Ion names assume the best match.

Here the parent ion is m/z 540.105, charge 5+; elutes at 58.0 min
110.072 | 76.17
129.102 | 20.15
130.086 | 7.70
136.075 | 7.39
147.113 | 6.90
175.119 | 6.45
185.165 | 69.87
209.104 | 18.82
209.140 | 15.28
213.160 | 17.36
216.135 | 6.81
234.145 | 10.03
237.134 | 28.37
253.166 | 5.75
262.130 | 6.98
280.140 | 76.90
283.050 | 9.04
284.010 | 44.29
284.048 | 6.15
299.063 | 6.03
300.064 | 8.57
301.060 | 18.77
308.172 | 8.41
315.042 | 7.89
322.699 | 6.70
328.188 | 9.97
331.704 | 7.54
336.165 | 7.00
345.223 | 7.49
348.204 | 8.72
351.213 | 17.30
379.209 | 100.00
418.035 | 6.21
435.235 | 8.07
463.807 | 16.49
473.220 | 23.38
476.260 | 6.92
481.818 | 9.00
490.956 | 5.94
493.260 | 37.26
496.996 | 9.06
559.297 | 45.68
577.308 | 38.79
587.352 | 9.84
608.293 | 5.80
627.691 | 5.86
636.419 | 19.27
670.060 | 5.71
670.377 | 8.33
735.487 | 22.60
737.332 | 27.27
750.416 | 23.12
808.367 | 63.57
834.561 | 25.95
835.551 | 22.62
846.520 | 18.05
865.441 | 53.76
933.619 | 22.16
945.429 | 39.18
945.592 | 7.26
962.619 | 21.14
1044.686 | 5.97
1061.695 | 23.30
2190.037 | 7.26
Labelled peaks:
y1	147.113
y2	234.145
y5	493.260
y6	608.293
y7	737.332
y8	808.367
y9	945.429
y9^2+	473.220
b3	280.140
b4	379.209
b5	476.260
b6	577.308
y1-H2O	129.102
y1-NH3	130.086
y2-H2O	216.135
b3-H2O	262.130
b6-H2O	559.297
a4	351.213
internal VL-CO	185.165
internal AH	209.104
internal HV-CO	209.140
internal VL	213.160
internal HV	237.134
internal AHV	308.172
internal HVPT	435.235
imm H	110.072
Candidate peptides: {"AAHVPTLQVLRPGLVVVHAEDGTTSK as its M+1 isotope": "90%"}
Modifications: none
Share of listed intensity explained: 60%
Protein match: ATP synthase F(1) complex subunit delta, mitochondrial (ATP5F1D, P30049)
Residues: 71-96
Organism: Homo sapiens
Neutral mass: 2695.489 Da (M+1 peak)
Order taken from the database: A1-H3, L7-V17, G22-T24

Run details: Taxon: Homo sapiens. Fragmentation technique: HCD.